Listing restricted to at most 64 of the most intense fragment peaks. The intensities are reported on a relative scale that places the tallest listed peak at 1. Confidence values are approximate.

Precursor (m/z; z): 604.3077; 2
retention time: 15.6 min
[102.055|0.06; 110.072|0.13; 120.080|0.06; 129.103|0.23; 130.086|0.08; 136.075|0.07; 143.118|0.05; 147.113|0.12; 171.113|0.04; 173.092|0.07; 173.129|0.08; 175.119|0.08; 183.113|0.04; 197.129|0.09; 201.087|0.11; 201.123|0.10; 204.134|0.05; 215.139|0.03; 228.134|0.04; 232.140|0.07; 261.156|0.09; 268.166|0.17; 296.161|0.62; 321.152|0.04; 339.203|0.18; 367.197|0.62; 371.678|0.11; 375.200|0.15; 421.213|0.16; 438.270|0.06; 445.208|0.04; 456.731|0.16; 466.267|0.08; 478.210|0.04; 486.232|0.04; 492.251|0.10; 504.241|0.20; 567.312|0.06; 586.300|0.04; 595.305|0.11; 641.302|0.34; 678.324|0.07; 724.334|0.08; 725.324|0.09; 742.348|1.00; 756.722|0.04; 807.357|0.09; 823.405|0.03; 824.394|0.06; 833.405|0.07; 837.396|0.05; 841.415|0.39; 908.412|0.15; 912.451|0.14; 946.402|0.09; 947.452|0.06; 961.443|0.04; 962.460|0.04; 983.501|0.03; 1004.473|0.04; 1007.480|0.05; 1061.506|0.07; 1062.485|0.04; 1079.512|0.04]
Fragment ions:
Imm-E: 102.055
Imm-H: 110.072
y1-H2O: 129.103
y1-NH3: 130.086
internal AV-CO: 143.118
y1: 147.113
internal AV: 171.113
internal VT-CO: 173.129
internal VT-H2O: 183.113
a2: 197.129
internal VT: 201.123
y2: 204.134
y3: 261.156
a3: 268.166
b3: 296.161
y6^2: 321.152
a4: 339.203
b4: 367.197
y7^2: 371.678
y4: 375.200
y8^2: 421.213
a5: 438.270
y9^2: 456.731
b5: 466.267
y5-H2O: 486.232
y10^2: 492.251
y5: 504.241
b6: 567.312
parent-H2O^2: 595.305
y6: 641.302
y7-H2O: 724.334
y7-NH3: 725.324
y7: 742.348
y8-H2O: 823.405
y8-NH3: 824.394
b8: 833.405
y8: 841.415
y9: 912.451
b9: 947.452
y10: 983.501
b10: 1004.473
b11: 1061.506
Putative peptide: (pyro)-QLAAVTHENGGK
Estimated confidence: very high
Not ruled out: none in contention
Modified residues: cyclisation to pyroglutamate on the N-terminus | Elemental formula: C51H82N16O18 | Theoretical neutral mass: 1206.5993 Da | Mass error: +1.3 ppm | Share of listed intensity explained: 83% | Cleavages seen: 10 of 11 | Protein match: Glycine cleavage system transcriptional repressor (VC_1249, Q9KSK7) | Residues: 20-31

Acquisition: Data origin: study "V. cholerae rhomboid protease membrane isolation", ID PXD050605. The analysed material came from Vibrio cholerae O1 biovar El Tor str. N16961. The sample: strain: N16961; material: membrane fraction; fraction: gel band 10. The protease used was trypsin. Measured on Orbitrap Fusion Lumos.